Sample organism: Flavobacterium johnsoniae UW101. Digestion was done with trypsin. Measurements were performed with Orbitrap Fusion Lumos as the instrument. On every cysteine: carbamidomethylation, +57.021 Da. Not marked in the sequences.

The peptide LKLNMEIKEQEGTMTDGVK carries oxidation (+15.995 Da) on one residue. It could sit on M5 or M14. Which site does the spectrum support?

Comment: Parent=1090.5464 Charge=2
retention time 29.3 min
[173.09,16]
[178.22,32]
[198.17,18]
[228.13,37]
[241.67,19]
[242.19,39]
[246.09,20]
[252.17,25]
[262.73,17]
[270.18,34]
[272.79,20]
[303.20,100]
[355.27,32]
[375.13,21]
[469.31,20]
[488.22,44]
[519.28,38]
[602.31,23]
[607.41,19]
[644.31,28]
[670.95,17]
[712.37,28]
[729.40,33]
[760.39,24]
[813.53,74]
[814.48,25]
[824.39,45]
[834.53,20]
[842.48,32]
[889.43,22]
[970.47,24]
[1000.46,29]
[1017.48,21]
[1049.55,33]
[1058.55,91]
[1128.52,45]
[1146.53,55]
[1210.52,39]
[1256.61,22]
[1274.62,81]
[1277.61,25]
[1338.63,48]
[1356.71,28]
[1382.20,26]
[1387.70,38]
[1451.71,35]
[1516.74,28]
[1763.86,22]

M14 carries the modification: LKLNMEIKEQEGTM(+15.99)TDGVK. Take y8 at 824.39, y11 at 1210.52 and y12 at 1338.63: this evidence fits M14 and not M5.

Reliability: very strong, 99%
Annotated peaks: b2 (242.19), y3 (303.20), b3 (355.27), internal NME (375.13), b4 (469.31), internal LNME (488.22), y5 (519.28), y6-CH4SO (602.31), b6-NH3 (712.37), b6 (729.40), y8-CH4SO (760.39), a7 (814.48), y8 (824.39), b7 (842.48), y9-CH4SO (889.43), b18²⁺ (1017.48), precursor-CH4SO²⁺ (1058.55), y11-CH4SO (1146.53), y11 (1210.52), y12-CH4SO (1274.62), y12 (1338.63), b11 (1356.71), y13-CH4SO (1387.70), y13 (1451.71), y14-CH4SO (1516.74)